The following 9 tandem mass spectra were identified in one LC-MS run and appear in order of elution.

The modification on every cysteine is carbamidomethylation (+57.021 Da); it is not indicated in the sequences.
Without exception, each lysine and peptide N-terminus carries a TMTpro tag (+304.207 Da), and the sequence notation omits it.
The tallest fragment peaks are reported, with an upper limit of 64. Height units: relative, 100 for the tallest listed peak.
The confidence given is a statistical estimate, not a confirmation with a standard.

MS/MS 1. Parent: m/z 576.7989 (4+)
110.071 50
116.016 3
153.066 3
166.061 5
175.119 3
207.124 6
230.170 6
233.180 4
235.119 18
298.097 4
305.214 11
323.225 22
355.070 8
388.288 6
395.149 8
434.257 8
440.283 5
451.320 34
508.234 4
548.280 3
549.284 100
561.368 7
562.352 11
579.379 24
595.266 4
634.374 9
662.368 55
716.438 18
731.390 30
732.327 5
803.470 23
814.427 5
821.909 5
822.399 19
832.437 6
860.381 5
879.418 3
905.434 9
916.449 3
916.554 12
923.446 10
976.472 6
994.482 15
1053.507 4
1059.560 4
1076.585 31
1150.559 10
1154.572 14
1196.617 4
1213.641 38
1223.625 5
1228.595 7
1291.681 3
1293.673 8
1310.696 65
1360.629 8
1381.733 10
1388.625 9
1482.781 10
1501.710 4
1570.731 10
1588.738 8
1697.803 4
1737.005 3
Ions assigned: y1 451.320, y2 579.379, y3 716.438, y4 803.470, y5 916.554, y6 1076.585, y7 1213.641, y8 1310.696, y9 1381.733, y10 1482.781, y11^2 821.909, y11^3 548.280, b1 434.257, b2 549.284, b3 662.368, b4 822.399, b5 923.446, b6 994.482, b8 1228.595, b9 1388.625, b10 1501.710, b11 1588.738, y2-18 561.368, y2-17 562.352, y6-17 1059.560, y7-17 1196.617, y8-17 1293.673, b5-18 905.434, b6-18 976.472, b11-18 1570.731, a3 634.374, a9 1360.629, int(PH-28) 207.124, int(PH) 235.119, int(HC) 298.097, int(PHC) 395.149, int(PHCI) 508.234, int(PHCIS) 595.266, int(PHCISH) 732.327, immonium H 110.071, whole tag 305.214
Ranked matches: {"EDICTAPHCISHQK": "99%"}
Mods: only the fixed ones; Theoretical neutral mass: 2303.1648 Da; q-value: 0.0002; Protein: Ubiquitin carboxyl-terminal hydrolase 54 (Usp54, Q6IE24)

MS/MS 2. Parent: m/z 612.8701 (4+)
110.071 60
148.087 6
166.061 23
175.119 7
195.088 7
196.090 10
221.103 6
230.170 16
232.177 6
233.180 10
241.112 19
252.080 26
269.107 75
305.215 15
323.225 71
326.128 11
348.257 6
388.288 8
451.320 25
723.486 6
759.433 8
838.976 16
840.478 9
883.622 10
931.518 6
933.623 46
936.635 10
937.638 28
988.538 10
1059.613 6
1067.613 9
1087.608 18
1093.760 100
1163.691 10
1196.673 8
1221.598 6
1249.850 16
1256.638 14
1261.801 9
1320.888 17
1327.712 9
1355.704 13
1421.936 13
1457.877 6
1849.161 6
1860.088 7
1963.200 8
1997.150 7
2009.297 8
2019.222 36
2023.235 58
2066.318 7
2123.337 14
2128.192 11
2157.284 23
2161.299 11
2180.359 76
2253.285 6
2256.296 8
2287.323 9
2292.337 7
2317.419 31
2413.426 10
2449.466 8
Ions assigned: y1 451.320, y2 883.622, y4 1093.760, y6 1249.850, y7 1320.888, y8 1421.936, b11 1256.638, b12 1355.704, a12 1327.712, immonium H 110.071, whole tag 305.215
Ranked matches: {"MHGGGPSVTAGVPLKK": "90%"}
Mods: only the fixed ones; Theoretical neutral mass: 2447.4504 Da; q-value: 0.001; Protein: Monofunctional C1-tetrahydrofolate synthase, mitochondrial (Mthfd1l, B2GUZ3)

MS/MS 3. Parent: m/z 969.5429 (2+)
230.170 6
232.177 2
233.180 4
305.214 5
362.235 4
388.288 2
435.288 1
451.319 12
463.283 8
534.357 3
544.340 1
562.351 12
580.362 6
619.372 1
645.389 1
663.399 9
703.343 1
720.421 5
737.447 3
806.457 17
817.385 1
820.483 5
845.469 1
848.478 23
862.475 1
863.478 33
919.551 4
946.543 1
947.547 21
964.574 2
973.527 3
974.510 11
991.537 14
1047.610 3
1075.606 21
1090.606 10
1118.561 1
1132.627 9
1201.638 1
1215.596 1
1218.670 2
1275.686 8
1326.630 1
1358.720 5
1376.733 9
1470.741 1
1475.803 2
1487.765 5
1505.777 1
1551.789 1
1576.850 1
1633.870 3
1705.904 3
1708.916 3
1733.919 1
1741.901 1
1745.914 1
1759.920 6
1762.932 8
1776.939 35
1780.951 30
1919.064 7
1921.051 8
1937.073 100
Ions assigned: y1 451.319, y2 580.362, y4 806.457, y5 863.478, y6 991.537, y7 1090.606, y8 1218.670, y9 1275.686, y10 1376.733, y11 1475.803, y12 1576.850, b1 362.235, b2 463.283, b3 562.351, b4 663.399, b5 720.421, b6 848.478, b7 947.547, b8 1075.606, b9 1132.627, b11 1358.720, b12 1487.765, y5-18 845.469, y6-18 973.527, y6-17 974.510, y8-17 1201.638, b3-18 544.340, b4-18 645.389, b12-17 1470.741, a2 435.288, a3 534.357, a6 820.483, a7 919.551, a8 1047.610, whole tag 305.214
Ranked matches: {"GTVTGQVQGPEEK": "99%"}
Mods: only the fixed ones; Theoretical neutral mass: 1937.0715 Da; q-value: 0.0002; Protein: Acylphosphatase-2 (Acyp2, P35745)

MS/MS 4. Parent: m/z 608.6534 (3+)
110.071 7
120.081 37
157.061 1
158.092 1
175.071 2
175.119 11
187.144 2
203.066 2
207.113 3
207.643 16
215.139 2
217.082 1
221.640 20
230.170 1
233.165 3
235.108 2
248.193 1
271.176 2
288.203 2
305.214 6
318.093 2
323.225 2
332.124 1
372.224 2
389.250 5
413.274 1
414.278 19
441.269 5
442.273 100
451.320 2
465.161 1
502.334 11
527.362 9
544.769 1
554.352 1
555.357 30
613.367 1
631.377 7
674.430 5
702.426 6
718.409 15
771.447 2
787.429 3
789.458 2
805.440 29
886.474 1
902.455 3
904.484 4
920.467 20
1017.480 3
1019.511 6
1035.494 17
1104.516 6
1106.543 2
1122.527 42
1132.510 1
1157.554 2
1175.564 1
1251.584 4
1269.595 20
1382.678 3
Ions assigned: y1 175.119, y2 288.203, y3 389.250, y4 502.334, y5 631.377, y6 718.409, y7 805.440, y8 920.467, y9 1035.494, y10 1122.527, y11 1269.595, y12 1382.678, b1 442.273, b1^2 221.640, b2 555.357, b3 702.426, b4 789.458, b5 904.484, b6 1019.511, b7 1106.543, y1-17 158.092, y2-17 271.176, y3-17 372.224, y5-18 613.367, y7-18 787.429, y8-18 902.455, y9-18 1017.480, y10-18 1104.516, y11-18 1251.584, b4-18 771.447, b5-18 886.474, b7-18^2 544.769, b8-18 1175.564, a1 414.278, a2 527.362, a3 674.430, int(SS-18) 157.061, int(SS) 175.071, int(LT-28) 187.144, int(SD) 203.066, int(FS-28) 207.113, int(LT) 215.139, int(SE) 217.082, int(FS) 235.108, int(SDD) 318.093, int(FSDD) 465.161, immonium H 110.071, immonium F 120.081, whole tag 305.214
Ranked matches: {"HIFSDDSSELTIR": "99%"}
Mods: only the fixed ones; Theoretical neutral mass: 1822.9386 Da; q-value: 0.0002; Protein: Neural cell adhesion molecule 1 (Ncam1, P13596)

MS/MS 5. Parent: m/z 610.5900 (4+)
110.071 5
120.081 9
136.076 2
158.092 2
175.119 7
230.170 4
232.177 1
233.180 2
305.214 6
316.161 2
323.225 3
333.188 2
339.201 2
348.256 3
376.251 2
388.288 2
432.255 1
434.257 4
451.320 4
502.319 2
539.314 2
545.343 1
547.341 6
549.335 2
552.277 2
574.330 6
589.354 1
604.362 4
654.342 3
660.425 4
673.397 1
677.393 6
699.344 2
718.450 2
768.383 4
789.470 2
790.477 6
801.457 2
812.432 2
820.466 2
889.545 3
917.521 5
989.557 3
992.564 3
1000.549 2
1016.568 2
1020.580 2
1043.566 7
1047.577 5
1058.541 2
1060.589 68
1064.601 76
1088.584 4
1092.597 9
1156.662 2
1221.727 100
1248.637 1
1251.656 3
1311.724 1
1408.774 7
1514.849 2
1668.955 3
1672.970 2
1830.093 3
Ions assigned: y1 175.119, y8 1311.724, y9 1408.774, b1 434.257, b2 547.341, b3 660.425, b4 789.470, b5 917.521, y1-17 158.092, immonium F 120.081, whole tag 305.214
Ranked matches: {"ELLEQNPGKFEELER": "90%"}
Mods: only the fixed ones; Theoretical neutral mass: 2438.3302 Da; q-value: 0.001; Protein: TBC1 domain family, member 10b (Predicted) (Tbc1d10b, A6I9M3)

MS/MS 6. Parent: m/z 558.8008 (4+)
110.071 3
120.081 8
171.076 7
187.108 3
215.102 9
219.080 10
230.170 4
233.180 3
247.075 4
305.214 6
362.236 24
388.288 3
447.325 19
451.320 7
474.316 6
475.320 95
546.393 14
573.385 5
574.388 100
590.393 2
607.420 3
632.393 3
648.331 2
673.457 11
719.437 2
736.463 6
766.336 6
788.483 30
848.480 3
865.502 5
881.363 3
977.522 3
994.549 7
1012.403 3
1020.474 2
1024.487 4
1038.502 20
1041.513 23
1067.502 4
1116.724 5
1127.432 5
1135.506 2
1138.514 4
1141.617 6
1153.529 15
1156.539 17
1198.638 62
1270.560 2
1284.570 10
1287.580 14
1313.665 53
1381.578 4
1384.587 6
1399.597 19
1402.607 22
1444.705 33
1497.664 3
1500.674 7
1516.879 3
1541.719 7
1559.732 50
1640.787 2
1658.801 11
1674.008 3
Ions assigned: y1 451.320, y2 607.420, y3 736.463, y4 865.502, y5 994.549, y6 1141.617, y7 1198.638, y8 1313.665, y9 1444.705, y10 1559.732, y11 1658.801, b1 362.236, b2 475.320, b3 574.388, b4 673.457, b5 788.483, y2-17 590.393, y3-17 719.437, y4-17 848.480, y5-17 977.522, y8-18^2 648.331, y10-18 1541.719, y11-18 1640.787, a2 447.325, a3 546.393, int(VD-28) 187.108, int(VD) 215.102, int(DM-28) 219.080, int(DM) 247.075, immonium F 120.081, whole tag 305.214
Ranked matches: {"GLVVDMDGFEEERK": "99%"}
Mods: only the fixed ones; Theoretical neutral mass: 2231.1753 Da; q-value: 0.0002; Protein: Alanine--tRNA ligase, cytoplasmic (Aars1, P50475)

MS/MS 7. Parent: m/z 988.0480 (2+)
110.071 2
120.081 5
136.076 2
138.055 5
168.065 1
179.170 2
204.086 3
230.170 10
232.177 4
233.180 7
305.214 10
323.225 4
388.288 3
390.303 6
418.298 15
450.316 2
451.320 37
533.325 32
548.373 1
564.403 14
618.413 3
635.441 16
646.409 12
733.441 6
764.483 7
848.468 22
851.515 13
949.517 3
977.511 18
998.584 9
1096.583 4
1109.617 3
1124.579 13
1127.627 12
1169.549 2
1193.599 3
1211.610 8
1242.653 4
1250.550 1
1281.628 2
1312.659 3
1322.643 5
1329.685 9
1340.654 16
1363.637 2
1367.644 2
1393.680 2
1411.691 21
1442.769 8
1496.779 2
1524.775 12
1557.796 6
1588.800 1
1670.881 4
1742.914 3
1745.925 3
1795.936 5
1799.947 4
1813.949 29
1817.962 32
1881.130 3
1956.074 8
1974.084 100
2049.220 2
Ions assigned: y1 451.320, y2 564.403, y3 635.441, y4 764.483, y5 851.515, y6 998.584, y7 1127.627, y8 1242.653, y9 1329.685, y10 1442.769, y11 1557.796, b1 418.298, b2 533.325, b3 646.409, b4 733.441, b5 848.468, b6 977.511, b7 1124.579, b8 1211.610, b9 1340.654, b10 1411.691, b11 1524.775, y7-18 1109.617, y9-17 1312.659, b8-18 1193.599, b9-18 1322.643, b10-18 1393.680, a1 390.303, a3 618.413, a6 949.517, a7 1096.583, a11 1496.779, immonium F 120.081, whole tag 305.214
Ranked matches: {"LDISDEFSEAIK": "99%"}
Mods: only the fixed ones; Theoretical neutral mass: 1974.0807 Da; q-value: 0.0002; Protein: EH-domain containing 4 (Ehd4, Q8R3Z7)

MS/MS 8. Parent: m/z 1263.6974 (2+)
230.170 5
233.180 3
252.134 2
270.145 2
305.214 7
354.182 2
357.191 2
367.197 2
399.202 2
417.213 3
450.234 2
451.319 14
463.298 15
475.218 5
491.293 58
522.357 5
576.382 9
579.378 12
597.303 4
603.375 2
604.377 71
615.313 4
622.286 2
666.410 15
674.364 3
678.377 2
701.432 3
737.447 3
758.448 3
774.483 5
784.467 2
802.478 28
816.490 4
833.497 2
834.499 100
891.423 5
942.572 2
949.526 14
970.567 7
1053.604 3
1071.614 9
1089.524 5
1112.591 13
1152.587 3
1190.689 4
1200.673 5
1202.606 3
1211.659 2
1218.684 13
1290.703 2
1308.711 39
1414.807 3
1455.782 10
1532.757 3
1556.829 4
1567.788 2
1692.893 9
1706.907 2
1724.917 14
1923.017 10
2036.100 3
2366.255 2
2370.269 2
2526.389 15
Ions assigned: y1 451.319, y2 522.357, y3 579.378, y4 666.410, y5 737.447, y6 834.499, y7 949.526, y8 1112.591, y9 1211.659, y10 1308.711, y11 1455.782, y12 1556.829, y14 1724.917, y16 1923.017, y17 2036.100, b1 491.293, b2 604.377, b3 701.432, b4 802.478, b6 970.567, b7 1071.614, b8 1218.684, b10 1414.807, b12 1692.893, y6-18 816.490, y10-18 1290.703, y14-18 1706.907, b4-18 784.467, b7-18 1053.604, b8-18 1200.673, a1 463.298, a2 576.382, a4 774.483, a6 942.572, a8 1190.689, precursor 2526.389, int(TPA-18) 252.134, int(TPA) 270.145, int(PTPA) 367.197, int(PATF) 417.213, int(PVYD) 475.218, int(PTPATF) 615.313, whole tag 305.214
Ranked matches: {"WLPTPATFPVYDPASGAK": "99%"}
Mods: only the fixed ones; Theoretical neutral mass: 2525.3815 Da; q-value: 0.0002; Protein: Succinate-semialdehyde dehydrogenase, mitochondrial (Aldh5a1, P51650)

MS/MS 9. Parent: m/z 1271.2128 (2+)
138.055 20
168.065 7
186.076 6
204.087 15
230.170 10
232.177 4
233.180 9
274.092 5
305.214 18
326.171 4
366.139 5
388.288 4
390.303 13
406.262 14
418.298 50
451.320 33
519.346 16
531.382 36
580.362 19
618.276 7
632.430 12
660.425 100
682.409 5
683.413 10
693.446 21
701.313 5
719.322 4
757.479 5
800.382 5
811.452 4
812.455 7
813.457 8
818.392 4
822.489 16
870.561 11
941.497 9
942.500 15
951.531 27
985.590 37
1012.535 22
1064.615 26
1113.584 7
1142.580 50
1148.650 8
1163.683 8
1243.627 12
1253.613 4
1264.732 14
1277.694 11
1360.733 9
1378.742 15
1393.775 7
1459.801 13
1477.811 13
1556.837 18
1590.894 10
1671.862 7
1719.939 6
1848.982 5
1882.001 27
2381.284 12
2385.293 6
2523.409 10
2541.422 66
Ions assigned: y1 451.320, y2 580.362, y3 693.446, y4 822.489, y5 951.531, y6 1064.615, y7 1163.683, y8 1264.732, y9 1393.775, y10 1556.837, y11 1671.862, y13 1882.001, y13^2 941.497, b1 418.298, b2 531.382, b3 660.425, b4 757.479, b5 870.561, b6 985.590, b7 1148.650, b8 1277.694, b9 1378.742, b10 1477.811, b11 1590.894, b12 1719.939, b13 1848.982, b9-18 1360.733, b10-18 1459.801, a1 390.303, a3 632.430, precursor 2541.422, int(PLD) 326.171, int(PLDYE) 618.276, int(PLDYET) 719.322, whole tag 305.214
Ranked matches: {"LLEPLDYETVIEELEK": "99%"}
Mods: only the fixed ones; Theoretical neutral mass: 2540.4122 Da; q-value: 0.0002; Protein: Dedicator of cytokinesis 10 (Dock10, A0ABK0KZN9)

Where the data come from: Sample: Rattus norvegicus. Sample conditions: material: hippocampus; time: aged (70 weeks old at start); tmt mix: ethanol gavage and water gavage rats; fraction: 20. For digestion, trypsin was used. The instrument used was Q Exactive HF.